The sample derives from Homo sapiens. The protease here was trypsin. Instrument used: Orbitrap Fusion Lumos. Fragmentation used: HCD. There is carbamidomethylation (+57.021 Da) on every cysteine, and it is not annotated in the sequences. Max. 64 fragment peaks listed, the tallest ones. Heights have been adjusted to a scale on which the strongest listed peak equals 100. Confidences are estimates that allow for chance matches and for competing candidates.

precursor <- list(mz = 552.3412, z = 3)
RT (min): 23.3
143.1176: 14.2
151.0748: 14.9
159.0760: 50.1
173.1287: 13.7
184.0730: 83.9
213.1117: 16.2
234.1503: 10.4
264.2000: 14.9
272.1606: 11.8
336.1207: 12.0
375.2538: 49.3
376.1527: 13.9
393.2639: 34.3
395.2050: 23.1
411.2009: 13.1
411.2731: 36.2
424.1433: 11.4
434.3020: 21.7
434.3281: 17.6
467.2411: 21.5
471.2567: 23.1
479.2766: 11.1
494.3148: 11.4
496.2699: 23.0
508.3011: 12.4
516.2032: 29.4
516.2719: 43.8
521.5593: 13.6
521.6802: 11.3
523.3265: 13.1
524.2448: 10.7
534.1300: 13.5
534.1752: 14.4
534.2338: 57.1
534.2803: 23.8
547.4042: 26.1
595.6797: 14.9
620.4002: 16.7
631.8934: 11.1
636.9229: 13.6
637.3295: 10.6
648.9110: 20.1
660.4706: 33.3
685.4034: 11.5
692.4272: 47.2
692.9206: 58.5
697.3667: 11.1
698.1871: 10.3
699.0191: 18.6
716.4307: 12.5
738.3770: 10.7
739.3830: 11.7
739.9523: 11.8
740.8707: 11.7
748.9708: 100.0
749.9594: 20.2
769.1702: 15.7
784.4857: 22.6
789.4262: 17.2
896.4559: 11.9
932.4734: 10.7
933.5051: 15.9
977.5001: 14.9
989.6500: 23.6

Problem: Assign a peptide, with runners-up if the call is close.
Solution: SALSGHLETVILGLLK[Label:2H(4)]
Confidence: firm
Could also be: none

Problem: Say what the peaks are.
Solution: y4 at 434.3281, y5 at 547.4042, y9 at 989.6500, y11 2+ at 620.4002, y12 2+ at 648.9110, y13 2+ at 692.4272, y14 2+ at 748.9708, y15 2+ at 784.4857, y15 3+ at 523.3265, b2 at 159.0760, b3 at 272.1606, b9 at 896.4559, b10-H2O at 977.5001, internal LSGH at 395.2050